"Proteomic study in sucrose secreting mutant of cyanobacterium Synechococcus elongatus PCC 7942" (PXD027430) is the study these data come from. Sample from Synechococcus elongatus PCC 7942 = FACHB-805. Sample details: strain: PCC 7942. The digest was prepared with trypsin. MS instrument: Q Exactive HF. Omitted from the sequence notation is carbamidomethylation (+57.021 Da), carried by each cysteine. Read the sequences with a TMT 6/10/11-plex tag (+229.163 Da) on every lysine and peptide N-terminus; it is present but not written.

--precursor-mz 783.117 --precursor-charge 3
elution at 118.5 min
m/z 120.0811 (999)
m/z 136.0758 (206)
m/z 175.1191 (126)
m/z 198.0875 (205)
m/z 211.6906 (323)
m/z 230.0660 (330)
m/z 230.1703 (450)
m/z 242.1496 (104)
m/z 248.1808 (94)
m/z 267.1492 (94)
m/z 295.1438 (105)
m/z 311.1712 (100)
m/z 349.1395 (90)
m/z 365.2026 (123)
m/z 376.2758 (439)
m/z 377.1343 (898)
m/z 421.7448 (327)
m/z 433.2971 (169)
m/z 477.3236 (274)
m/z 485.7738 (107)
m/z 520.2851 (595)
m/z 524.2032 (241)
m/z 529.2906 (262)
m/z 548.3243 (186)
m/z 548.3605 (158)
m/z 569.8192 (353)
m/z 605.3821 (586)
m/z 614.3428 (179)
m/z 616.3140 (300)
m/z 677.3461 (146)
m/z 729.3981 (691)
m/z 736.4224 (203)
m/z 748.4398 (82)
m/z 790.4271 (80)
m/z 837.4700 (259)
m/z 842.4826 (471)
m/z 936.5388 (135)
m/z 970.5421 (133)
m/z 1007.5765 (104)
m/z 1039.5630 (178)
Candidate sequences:
1. DAAEIIQSVAIAVTMGATK 99%
Calculated monoisotopic mass: 2346.3234 Da
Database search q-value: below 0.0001
Fragment matches:
mz,ion
376.2758,y1
477.3236,y2
548.3605,y3
605.3821,y4
736.4224,y5
837.4700,y6
936.5388,y7
1007.5765,y8
616.3140,b4
729.3981,b5
842.4826,b6
970.5421,b7
1039.5630,b8-18
230.1703,cleaved tag